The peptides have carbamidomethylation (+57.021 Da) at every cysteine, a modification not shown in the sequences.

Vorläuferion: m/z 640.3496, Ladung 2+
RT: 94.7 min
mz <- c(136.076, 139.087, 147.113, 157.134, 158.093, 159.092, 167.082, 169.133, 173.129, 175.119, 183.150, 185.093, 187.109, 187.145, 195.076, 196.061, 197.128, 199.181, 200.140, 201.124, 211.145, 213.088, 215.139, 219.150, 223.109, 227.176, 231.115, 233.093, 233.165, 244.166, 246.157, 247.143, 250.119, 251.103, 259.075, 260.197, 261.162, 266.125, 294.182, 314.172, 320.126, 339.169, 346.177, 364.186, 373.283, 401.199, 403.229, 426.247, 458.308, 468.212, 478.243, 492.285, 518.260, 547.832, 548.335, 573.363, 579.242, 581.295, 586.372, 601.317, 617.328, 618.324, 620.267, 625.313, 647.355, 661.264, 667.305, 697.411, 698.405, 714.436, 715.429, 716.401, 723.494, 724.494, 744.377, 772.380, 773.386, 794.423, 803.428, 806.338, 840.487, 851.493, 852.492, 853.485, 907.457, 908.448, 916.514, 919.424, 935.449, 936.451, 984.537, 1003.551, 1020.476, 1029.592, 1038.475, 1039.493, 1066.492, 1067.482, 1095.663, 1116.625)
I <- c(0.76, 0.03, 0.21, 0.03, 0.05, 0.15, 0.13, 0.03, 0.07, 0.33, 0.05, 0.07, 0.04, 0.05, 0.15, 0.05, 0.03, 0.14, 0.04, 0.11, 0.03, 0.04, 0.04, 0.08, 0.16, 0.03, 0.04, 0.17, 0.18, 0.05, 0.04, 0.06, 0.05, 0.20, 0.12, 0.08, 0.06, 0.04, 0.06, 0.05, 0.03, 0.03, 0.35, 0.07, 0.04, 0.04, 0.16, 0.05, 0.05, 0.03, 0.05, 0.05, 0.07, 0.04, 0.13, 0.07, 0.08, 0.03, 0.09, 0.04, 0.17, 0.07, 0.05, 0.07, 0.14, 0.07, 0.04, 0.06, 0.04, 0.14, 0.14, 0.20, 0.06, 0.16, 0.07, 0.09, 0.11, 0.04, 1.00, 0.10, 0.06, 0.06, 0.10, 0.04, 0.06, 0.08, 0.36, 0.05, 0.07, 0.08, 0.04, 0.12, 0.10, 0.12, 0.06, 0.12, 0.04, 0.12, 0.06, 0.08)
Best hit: YSLISVVDVER
Match probability: 99%
Could also be: none in contention
Modified residues: none; Theoretical neutral mass: 1278.6820 Da; Error: +2.1 ppm; Protein's organism: Bombyx mori; Measured neutral mass: 1278.685 Da; Residues whose order the peaks leave open: V9-E10
Peaks accounted for:
Imm-Y: 136.076
y1-NH3: 158.093
internal SL-CO: 173.129
y1: 175.119
internal SV: 187.109
internal LI-CO: 199.181
internal SL: 201.124
a2: 223.109
internal LI: 227.176
b2-H2O: 233.093
b2: 251.103
internal VVD: 314.172
b3-H2O: 346.177
b3: 364.186
y3: 403.229
y4: 518.260
y5: 617.328
y6: 716.401
y7: 803.428
y8: 916.514
y9: 1029.592
y10: 1116.625

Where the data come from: The sample was sourced from Bombyx mori. Sample conditions: material: whole animal; time: pupa, day 3 post-pupation; stage: pupa. Cleaved with trypsin. The measurements used Orbitrap Exploris 480 as the mass spectrometer and HCD for fragmentation.